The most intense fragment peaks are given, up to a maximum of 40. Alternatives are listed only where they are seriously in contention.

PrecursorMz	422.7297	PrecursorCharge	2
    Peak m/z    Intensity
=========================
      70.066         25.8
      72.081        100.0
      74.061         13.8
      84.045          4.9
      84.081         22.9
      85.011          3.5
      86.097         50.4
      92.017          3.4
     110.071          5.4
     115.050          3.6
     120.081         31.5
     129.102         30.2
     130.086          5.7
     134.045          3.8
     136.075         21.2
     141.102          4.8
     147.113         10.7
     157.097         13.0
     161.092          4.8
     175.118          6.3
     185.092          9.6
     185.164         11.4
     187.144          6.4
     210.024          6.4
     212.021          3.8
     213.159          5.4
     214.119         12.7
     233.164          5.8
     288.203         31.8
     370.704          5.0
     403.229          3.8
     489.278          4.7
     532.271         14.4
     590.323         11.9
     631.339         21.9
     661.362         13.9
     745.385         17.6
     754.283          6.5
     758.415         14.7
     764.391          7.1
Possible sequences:
#1 GGVVEDIR (confident)
Modifications: none | Chemical formula: C35H61N11O13 | Mass error: -0.2 ppm | Share of listed intensity explained: 50% | Backbone bonds with an ion: 6 of 7 | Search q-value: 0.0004 | Precursor neutral mass: 843.445 Da
Peak annotations:
72.081 → immonium V
84.045 → immonium E-H2O
86.097 → immonium L/I
115.050 → b2
129.102 → internal-GV-CO
157.097 → internal-GV
175.118 → y1
214.119 → b3
288.203 → y2
403.229 → y3
532.271 → y4
631.339 → y5

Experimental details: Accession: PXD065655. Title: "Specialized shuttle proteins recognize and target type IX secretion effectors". Species sampled: Flavobacterium johnsoniae. Experimental condition: strain: CJ1827 (streptomycin-resistant derivative of ATCC 17061); material: cell lysate; medium: Casitone Yeast Extract (CYE); extract: anti-GFP co-immunoprecipitation after DSSO cross-linking. Digestion enzyme: trypsin. For these measurements the instrument was Q Exactive Plus. These are deconvoluted peaks, so an ion of higher charge, the precursor included, can appear at its 1+ m/z.